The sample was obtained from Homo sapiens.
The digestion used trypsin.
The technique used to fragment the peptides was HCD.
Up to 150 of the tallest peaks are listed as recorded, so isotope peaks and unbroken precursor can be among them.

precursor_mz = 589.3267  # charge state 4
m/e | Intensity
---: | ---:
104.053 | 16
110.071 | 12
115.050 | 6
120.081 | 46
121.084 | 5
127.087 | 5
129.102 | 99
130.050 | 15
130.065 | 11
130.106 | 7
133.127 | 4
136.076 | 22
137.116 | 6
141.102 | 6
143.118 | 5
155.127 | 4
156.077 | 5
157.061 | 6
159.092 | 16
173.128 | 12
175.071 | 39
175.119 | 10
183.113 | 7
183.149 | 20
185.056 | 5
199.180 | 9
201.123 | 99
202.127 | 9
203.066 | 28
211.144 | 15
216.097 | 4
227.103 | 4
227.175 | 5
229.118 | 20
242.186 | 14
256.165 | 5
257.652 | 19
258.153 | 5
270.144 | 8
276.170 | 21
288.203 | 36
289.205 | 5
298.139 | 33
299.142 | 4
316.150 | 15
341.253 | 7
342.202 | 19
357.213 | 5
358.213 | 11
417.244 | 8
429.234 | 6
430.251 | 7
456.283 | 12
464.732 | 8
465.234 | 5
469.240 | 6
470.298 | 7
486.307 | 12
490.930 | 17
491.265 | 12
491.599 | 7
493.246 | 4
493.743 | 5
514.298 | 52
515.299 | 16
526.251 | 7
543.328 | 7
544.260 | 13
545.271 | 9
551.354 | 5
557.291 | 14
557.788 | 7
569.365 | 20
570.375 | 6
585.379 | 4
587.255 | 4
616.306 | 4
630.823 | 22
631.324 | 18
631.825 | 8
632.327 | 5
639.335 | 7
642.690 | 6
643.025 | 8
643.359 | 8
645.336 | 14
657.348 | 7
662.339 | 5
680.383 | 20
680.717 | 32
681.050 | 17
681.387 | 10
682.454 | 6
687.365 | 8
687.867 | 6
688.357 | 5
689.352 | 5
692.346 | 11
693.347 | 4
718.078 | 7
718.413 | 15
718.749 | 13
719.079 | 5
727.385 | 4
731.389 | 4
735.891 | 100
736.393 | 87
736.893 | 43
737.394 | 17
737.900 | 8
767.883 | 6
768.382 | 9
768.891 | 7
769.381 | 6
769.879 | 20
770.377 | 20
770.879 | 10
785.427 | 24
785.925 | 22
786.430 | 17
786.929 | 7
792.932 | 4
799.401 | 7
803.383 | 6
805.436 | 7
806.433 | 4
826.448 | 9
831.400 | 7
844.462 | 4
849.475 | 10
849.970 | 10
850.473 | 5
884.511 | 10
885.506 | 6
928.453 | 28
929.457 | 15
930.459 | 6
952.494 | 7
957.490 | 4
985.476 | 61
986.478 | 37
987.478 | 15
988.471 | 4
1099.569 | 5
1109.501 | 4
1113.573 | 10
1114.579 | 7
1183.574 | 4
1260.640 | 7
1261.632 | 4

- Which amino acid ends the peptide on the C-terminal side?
  Arginine, R.

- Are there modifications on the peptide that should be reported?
  Nope.

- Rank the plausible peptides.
  DSILDIKVPIFKGPGEMPEIR, near certain

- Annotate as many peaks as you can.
  104.053 = imm(M) | 120.081 = imm(F) | 121.084 = imm(F) 13C | 173.128 = int(SI-CO) | 175.071 = a2 | 175.119 = y1 | 183.113 = int(SI-H2O) | 183.149 = int(PI-CO) | 185.056 = b2-H2O | 199.180 = int(IL-CO) | 201.123 = int(SI) | 202.127 = int(SI) 13C | 203.066 = b2 | 211.144 = int(PI) | 227.103 = int(PE) | 227.175 = int(IL) | 229.118 = int(LD) | 242.186 = int(IK) | 257.652 = y4(2+) | 258.153 = y4(2+) 13C | 276.170 = int(FK) | 288.203 = y2 | 289.205 = y2 13C | 298.139 = b3-H2O | 299.142 = b3-H2O 13C | 316.150 = b3 | 341.253 = int(IKV) | 342.202 = int(ILD) | 357.213 = int(DIK) | 358.213 = int(PIF) | 417.244 = y3 | 429.234 = b4 | 456.283 = int(DIKV) | 464.732 = y8(2+) | 465.234 = y8(2+) 13C | 470.298 = int(LDIK) | 486.307 = int(PIFK) | 490.930 = y13(3+) | 491.265 = y13(3+) 13C | 491.599 = y13(3+) 13C2 | 493.246 = y9(2+) | 493.743 = y9(2+) 13C | 514.298 = y4 | 515.299 = y4 13C | 526.251 = b5-H2O | 543.328 = int(PIFKG) | 544.260 = b5 | 557.291 = y10(2+) | 557.788 = y10(2+) 13C | 630.823 = y11(2+) | 631.324 = y11(2+) 13C | 631.825 = y11(2+) 13C2 | 632.327 = y11(2+) 13C3 | 639.335 = b6-H2O | 642.690 = y17(3+) | 643.025 = y17(3+) 13C | 643.359 = y17(3+) 13C2 | 645.336 = y5 | 657.348 = b6 | 680.383 = y18(3+) | 680.717 = y18(3+) 13C | 681.050 = y18(3+) 13C2 | 681.387 = y18(3+) 13C3 | 687.365 = y12(2+) | 687.867 = y12(2+) 13C | 718.078 = y19(3+) | 718.413 = y19(3+) 13C | 718.749 = y19(3+) 13C2 | 719.079 = y19(3+) 13C3 | 735.891 = y13(2+) | 736.393 = y13(2+) 13C | 736.893 = y13(2+) 13C2 | 737.394 = y13(2+) 13C3 | 785.427 = precursor(3+) | 831.400 = y7 | 849.475 = y15(2+) | 849.970 = y15(2+) 13C | 850.473 = y15(2+) 13C2 | 884.511 = b8 | 885.506 = b8 13C | 928.453 = y8 | 929.457 = y8 13C | 930.459 = y8 13C2 | 985.476 = y9 | 986.478 = y9 13C | 987.478 = y9 13C2 | 1113.573 = y10 | 1114.579 = y10 13C | 1260.640 = y11

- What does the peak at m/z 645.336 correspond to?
  Identity of m/z 645.336: y5 - the last 5 residues (MPEIR), charge 1+.